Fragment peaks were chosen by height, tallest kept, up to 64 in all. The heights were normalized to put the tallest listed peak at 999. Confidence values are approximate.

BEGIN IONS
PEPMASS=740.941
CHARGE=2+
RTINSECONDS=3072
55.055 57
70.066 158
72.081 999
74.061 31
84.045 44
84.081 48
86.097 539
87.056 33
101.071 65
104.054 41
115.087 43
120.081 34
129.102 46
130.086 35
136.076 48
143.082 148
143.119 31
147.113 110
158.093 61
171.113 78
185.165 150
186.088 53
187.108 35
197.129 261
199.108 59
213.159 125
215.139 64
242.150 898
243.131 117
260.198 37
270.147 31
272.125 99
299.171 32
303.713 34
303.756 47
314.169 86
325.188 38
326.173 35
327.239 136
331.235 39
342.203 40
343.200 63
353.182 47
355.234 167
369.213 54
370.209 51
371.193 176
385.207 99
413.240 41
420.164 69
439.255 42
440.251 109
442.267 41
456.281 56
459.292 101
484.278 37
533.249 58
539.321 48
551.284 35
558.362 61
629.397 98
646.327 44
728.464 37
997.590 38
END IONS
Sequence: AAVIEPTAVAVQAIK (very strong)
Modified residues: none
Molecular formula: C67H117N17O20
Calculated mass: 1479.8661 Da
Intensity explained: 74%
Fragment matches: Imm-P = 70.07 | Imm-V = 72.08 | Imm-T = 74.06 | Imm-E-18 = 84.05 | Imm-K-17 = 84.08 | Imm-L/I = 86.10 | Imm-Q = 101.07 | a2 = 115.09 | y1-18 = 129.10 | y1-17 = 130.09 | b2 = 143.08 | AV-28 internal = 143.12 | y1 = 147.11 | AV internal = 171.11 | VI-28 internal = 185.17 | PT internal = 199.11 | VI internal = 213.16 | b3 = 242.15 | y2 = 260.20 | PTA internal = 270.15 | AVQ internal = 299.17 | a4 = 327.24 | y3 = 331.24 | VIE internal = 342.20 | TAVA internal = 343.20 | b4 = 355.23 | PTAV internal = 369.21 | AVQA internal = 370.21 | AVIE internal = 413.24 | VIEP internal = 439.26 | PTAVA internal = 440.25 | y4-17 = 442.27 | a5 = 456.28 | y4 = 459.29 | b5 = 484.28 | PTAVAV internal = 539.32 | y5 = 558.36 | y6 = 629.40 | y7 = 728.46

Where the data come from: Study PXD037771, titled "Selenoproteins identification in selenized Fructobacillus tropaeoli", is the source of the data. Origin (species): Fructobacillus tropaeoli. Sample conditions: strain: CRL 2034; material: cell-free extract; medium: MRSf; time: 24 h growth; extract: size-exclusion chromatography selenium peak fraction, trypsin digest. Digestion: trypsin. Recorded with HCD fragmentation (instrument: Q Exactive HF).